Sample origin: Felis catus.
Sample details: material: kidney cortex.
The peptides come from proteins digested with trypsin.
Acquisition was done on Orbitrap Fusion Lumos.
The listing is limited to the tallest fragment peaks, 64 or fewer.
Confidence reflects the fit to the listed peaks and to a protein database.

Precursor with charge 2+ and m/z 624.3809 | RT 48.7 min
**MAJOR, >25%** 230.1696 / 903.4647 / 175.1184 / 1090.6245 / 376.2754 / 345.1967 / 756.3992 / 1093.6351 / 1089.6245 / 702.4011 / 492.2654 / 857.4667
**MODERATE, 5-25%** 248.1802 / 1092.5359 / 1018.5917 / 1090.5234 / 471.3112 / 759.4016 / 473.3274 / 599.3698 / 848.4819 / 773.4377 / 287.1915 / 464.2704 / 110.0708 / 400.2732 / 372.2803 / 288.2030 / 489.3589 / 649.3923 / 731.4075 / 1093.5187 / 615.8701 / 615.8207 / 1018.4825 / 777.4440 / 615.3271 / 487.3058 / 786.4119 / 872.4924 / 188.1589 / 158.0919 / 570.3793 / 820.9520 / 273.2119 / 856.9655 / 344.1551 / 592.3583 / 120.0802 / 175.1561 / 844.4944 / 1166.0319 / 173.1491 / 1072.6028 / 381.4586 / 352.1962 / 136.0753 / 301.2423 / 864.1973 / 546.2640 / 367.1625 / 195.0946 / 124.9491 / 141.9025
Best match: [+229.1629]-GLAQC[+57.0215]LK[+229.1629], probability 99%
Molecular formula: C49[13C]8H100N12[15N]2O14S
Theoretical neutral mass: 1246.7473 Da
Share of listed intensity explained: 30%
Bonds covered: 6 of 6
Residues the ladder does not order: none
Fragment annotation: {"376.28": "y(1)", "489.36": "y(2)", "649.39": "y(3)", "777.44": "y(4)", "848.48": "y(5)", "287.19": "b(1)", "400.27": "b(2)", "471.31": "b(3)", "599.37": "b(4)", "759.40": "b(5)", "872.49": "b(6)", "372.28": "a(2)", "731.41": "a(5)", "844.49": "a(6)", "615.87": "precursor-NH3 2+", "230.17": "tag ion"}